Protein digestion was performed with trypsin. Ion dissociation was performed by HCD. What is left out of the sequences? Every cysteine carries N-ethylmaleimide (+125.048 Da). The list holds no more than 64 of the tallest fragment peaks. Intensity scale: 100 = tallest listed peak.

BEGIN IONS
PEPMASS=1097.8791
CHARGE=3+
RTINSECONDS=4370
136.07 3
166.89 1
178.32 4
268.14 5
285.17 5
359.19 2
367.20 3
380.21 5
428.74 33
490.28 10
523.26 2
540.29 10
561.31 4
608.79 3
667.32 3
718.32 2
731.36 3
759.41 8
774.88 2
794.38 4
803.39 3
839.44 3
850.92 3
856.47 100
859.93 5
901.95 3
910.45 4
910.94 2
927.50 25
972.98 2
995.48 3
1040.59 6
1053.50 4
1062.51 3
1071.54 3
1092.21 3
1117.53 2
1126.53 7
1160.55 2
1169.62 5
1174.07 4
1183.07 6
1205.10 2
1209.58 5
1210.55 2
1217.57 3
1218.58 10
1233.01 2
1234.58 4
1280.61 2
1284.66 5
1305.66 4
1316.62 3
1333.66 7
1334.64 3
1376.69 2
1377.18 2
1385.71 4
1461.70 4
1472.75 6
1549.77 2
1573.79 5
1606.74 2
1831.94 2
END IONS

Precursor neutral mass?
3290.615 Da; that is (m/z − 1.00728) times 3.

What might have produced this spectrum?
QRPSAPPYSSYVGASGLTSTDELAPPTAPFAR (prob. 0.99)

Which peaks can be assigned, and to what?
490.28 [y4]; 561.31 [y5]; 759.41 [y7]; 380.21 [y7++]; 856.47 [y8]; 428.74 [y8++]; 927.50 [y9]; 1040.59 [y10]; 1169.62 [y11]; 1284.66 [y12]; 1385.71 [y13]; 1472.75 [y14]; 1573.79 [y15]; 1376.69 [y27++]; 285.17 [b2]; 540.29 [b5]; 1071.54 [b10]; 1234.58 [b11]; 1333.66 [b12]; 667.32 [b12++]; 1461.70 [b14]; 731.36 [b14++]; 774.88 [b15++]; 803.39 [b16++]; 859.93 [b17++]; 910.45 [b18++]; 1126.53 [b22++]; 1183.07 [b23++]; 1218.58 [b24++]; 839.44 [y8-NH3]; 268.14 [b2-NH3]; 523.26 [b5-NH3]; 359.19 [b7-NH3++]; 1053.50 [b10-H2O]; 1217.57 [b11-NH3]; 608.79 [b11-H2O++]; 1316.62 [b12-NH3]; 794.38 [b16-H2O++]; 850.92 [b17-H2O++]; 901.95 [b18-NH3++]; 995.48 [b20-H2O++]; 1117.53 [b22-H2O++]; 1174.07 [b23-H2O++]; 1209.58 [b24-H2O++]; 1305.66 [a12]; 1092.21 [p-NH3+++]; 367.20 [int. APPT]; 136.07 [Imm-Y]